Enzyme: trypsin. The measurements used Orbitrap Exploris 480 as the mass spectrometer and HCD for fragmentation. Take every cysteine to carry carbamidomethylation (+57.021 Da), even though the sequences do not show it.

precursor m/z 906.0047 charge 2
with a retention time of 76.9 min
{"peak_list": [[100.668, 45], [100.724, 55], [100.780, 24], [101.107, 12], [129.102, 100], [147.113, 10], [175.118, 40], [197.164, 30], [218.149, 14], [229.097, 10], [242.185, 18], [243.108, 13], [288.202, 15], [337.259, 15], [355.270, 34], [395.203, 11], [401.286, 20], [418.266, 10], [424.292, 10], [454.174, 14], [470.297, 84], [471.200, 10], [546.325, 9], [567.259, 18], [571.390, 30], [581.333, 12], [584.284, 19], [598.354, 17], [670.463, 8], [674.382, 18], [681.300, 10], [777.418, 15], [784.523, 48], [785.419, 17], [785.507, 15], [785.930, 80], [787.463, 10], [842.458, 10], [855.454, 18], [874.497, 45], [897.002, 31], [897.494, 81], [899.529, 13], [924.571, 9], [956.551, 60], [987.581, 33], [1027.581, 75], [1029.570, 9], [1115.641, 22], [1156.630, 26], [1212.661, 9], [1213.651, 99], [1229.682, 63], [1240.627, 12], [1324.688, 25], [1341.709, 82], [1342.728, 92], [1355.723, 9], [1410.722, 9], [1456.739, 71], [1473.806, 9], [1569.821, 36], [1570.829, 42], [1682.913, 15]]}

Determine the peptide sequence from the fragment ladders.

With a charge of 2+, the precursor at m/z 906.0047 amounts to 1809.995 Da as a neutral molecule.

y ions in order from the C-terminus, measured from water plus a proton (19.018):
y1 175.118: +156.100 = R
y2 288.202: +113.084 = L/I
y3 401.286: +113.084 = L/I
y5 571.390: +170.104 = a gap that fits A + V, or G + L/I (order open)
y6 670.463: +99.073 = V
y8 899.529: +229.066 = a gap that fits D + N (order open)
y9 956.551: +57.022 = G
y10 1027.581: +71.030 = A
y11 1156.630: +129.049 = E
y12 1213.651: +57.021 = G
y13 1341.709: +128.058 = Q
y14 1456.739: +115.030 = D
y15 1569.821: +113.082 = L/I
y16 1682.913: +113.092 = L/I
What is left from the last y ion to MH+: 128.09 = K

The b series is read from the N-terminus and starts from a proton (1.007):
b2 242.185: +241.178 = a gap that fits K + L/I (order open)
b3 355.270: +113.085 = L/I
b4 470.297: +115.027 = D
b5 598.354: +128.057 = Q
b 855.454: +257.100 = a gap that fits A + W, or C(+57.02) + P, or E + Q (order open)
b 1410.722: +555.268 = unidentified residues
Delta mass, final b ion to full peptide (MH+ minus water): 382.27 = unidentified residues

Result: KLLDQGEAG[229.066 Da]V[170.104 Da]LLR, incomplete where a mass is shown. I and L are not distinguished.

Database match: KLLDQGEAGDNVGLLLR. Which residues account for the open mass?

The gap of 229.066 is DN, calculated 229.070.
The gap of 170.104 is GL, calculated 170.106.
Its calculated mass is 1809.995 Da, and the precursor gives 1809.995.

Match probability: 0.99
Peak identities: 101.107 [a1], 175.118 [y1], 242.185 [b2], 288.202 [y2], 337.259 [b3-H2O], 355.270 [b3], 401.286 [y3], 470.297 [b4], 571.390 [y5], 581.333 [b5-NH3], 598.354 [b5], 670.463 [y6], 785.419 [y15(2+)], 855.454 [b8], 897.002 [p-H2O(2+)], 897.494 [p-NH3(2+)], 899.529 [y8], 956.551 [y9], 1027.581 [y10], 1156.630 [y11], 1213.651 [y12], 1324.688 [y13-NH3], 1341.709 [y13], 1410.722 [b14], 1456.739 [y14], 1569.821 [y15], 1570.829 [y15+i], 1682.913 [y16]